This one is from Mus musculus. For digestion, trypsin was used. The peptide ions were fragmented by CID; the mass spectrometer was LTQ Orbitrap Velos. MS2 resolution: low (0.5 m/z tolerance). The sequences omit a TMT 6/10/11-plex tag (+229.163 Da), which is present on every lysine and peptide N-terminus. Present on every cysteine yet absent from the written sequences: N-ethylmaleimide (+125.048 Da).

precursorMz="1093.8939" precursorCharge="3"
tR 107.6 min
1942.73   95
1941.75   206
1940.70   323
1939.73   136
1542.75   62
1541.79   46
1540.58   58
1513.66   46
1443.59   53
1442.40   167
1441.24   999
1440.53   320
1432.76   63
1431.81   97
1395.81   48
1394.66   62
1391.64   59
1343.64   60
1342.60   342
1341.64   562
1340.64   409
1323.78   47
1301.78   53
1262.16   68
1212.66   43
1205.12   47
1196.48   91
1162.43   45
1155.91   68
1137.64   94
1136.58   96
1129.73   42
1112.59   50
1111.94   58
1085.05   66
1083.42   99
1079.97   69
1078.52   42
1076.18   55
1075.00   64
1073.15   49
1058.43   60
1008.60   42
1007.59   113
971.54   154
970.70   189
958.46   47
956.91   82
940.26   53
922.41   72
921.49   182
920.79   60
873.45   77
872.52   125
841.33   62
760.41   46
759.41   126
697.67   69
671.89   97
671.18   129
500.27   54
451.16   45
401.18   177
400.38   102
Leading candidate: VAPPNADLEQEFQDGVPNASVIMQVPER, near certain
Modifications: only the fixed ones
Chemical formula: C140[13C]4H228N37[15N]O47S
Matched intensity: 30%
Cleavages seen: 11 of 27
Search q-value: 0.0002
Precursor neutral mass: 3278.660 Da
Residues whose order the peaks leave open: V1-A2, P3-L8, Q10-V16, P17-N18, M23-Q24, P26-R28
Marked peaks:
  400.38 b2
  401.18 y3
  500.27 y4
  671.18 y12 2+
  759.41 y6
  760.41 y6 iso1
  872.52 y7
  873.45 y7 iso1
  970.70 b16 2+
  971.54 y8
  1007.59 b8
  1058.43 y9
  1112.59 y10-NH3
  1129.73 y10
  1136.58 b9
  1323.78 y12-NH3
  1340.64 y12
  1440.53 b25 2+ or y26 2+